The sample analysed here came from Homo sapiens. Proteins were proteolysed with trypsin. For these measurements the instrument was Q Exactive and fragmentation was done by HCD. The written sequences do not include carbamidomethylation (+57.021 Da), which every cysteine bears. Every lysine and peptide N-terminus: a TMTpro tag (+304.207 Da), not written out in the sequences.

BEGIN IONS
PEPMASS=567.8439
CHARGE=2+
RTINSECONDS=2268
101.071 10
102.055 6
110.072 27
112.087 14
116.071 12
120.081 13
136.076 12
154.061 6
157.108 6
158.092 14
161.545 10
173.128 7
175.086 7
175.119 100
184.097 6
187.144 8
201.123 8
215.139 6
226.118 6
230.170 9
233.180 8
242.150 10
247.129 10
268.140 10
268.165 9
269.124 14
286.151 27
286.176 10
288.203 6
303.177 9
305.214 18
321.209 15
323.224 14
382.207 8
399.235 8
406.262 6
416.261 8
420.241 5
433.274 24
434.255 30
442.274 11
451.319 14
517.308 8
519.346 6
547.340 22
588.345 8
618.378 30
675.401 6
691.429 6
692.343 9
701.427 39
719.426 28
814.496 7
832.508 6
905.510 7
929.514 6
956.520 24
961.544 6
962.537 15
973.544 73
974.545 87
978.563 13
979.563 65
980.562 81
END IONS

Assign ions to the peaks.
175.12 = y_1, 701.43 = y_6, 434.26 = b_1, 618.38 = b_3, 719.43 = b_4, 286.15 = y_2-NH3, 547.34 = b_2, 305.21 = whole tag, 158.09 = y_1-NH3, 112.09 = immonium R-NH3, 286.18 = internal LAT, 101.07 = immonium Q, 303.18 = y_2, 268.17 = internal LAT-H2O, 588.35 = y_5, 399.24 = y_3-NH3, 517.31 = y_4, 416.26 = y_3, 814.50 = b_5-H2O, 406.26 = a_1, 832.51 = b_5, 691.43 = a_4, 102.06 = immonium E, 519.35 = a_2, 157.11 = y_1-H2O

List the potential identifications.
ELATLQR
Confidence: near certain